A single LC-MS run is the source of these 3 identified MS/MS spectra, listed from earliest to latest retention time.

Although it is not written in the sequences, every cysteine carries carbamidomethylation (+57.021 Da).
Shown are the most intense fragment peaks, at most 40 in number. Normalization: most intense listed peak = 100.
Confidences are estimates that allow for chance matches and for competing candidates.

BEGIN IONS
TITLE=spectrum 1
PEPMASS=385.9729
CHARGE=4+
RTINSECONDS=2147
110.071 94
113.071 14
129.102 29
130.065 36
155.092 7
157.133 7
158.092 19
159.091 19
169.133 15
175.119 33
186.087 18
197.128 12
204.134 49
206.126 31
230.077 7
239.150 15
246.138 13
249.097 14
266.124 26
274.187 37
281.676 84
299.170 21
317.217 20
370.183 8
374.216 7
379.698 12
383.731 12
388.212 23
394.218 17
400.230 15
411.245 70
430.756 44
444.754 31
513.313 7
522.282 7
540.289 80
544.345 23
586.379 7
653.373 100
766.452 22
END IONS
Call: HQKPVNAIIEHVR, 99%
Peak labels: 653.373 y5; 110.071 immonium H; 540.289 y4; 411.245 y3; 274.187 y2; 175.119 y1; 206.126 y3++; 444.754 b8++; 266.124 b2; 388.212 b7++; 766.452 y6; 299.170 int NAI; 158.092 y1-NH3; 186.087 int NA; 394.218 b3; 169.133 int PV-CO; 249.097 b2-NH3; 246.138 b4++; 383.731 y6++; 197.128 int PV; 379.698 b7-NH3++; 522.282 y4-H2O

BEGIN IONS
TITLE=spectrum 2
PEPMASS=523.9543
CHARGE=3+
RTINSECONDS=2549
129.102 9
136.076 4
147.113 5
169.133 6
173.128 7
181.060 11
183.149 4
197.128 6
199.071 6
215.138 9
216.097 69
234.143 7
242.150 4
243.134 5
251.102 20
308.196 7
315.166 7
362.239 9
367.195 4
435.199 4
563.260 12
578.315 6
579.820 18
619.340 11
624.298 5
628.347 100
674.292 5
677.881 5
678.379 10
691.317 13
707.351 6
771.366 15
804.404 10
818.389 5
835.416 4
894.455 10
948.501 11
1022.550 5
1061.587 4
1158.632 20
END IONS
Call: SQVPPILQETDKSK, 99%
Peak labels: 628.347 y11++; 216.097 b2; 1158.632 y10; 579.820 y10++; 948.501 y8; 619.340 y11-H2O++; 678.379 int PPILQE; 129.102 y1-H2O; 362.239 y3; 315.166 b3; 234.143 y2; 308.196 int PPI; 199.071 b2-NH3; 197.128 int VP; 578.315 y5; 169.133 int VP-CO; 707.351 y6; 677.881 y12++; 818.389 y7-NH3; 147.113 y1; 835.416 y7; 242.150 int LQ; 1061.587 y9

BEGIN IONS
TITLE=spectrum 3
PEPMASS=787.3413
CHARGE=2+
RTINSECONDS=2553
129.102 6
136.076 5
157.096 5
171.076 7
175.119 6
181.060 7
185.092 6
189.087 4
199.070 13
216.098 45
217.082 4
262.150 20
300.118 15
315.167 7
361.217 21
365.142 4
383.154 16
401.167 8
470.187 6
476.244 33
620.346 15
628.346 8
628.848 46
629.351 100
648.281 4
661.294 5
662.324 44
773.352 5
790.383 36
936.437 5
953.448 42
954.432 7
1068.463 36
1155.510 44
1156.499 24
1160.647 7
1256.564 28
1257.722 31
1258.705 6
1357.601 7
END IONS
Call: Q(deam)STTSDYQWDVSR, 99%
Peak labels: 662.324 y5; 1155.510 y9; 953.448 y7; 1068.463 y8; 790.383 y6; 476.244 y4; 1256.564 y10; 361.217 y3; 262.150 y2; 300.118 b3-H2O; 199.070 b2-H2O; 401.167 b4-H2O; 1357.601 y11; 175.119 y1; 773.352 y6-NH3; 136.076 immonium Y; 217.082 b2; 189.087 a2

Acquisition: The analysed material came from Homo sapiens. MS2 fragmentation method: HCD.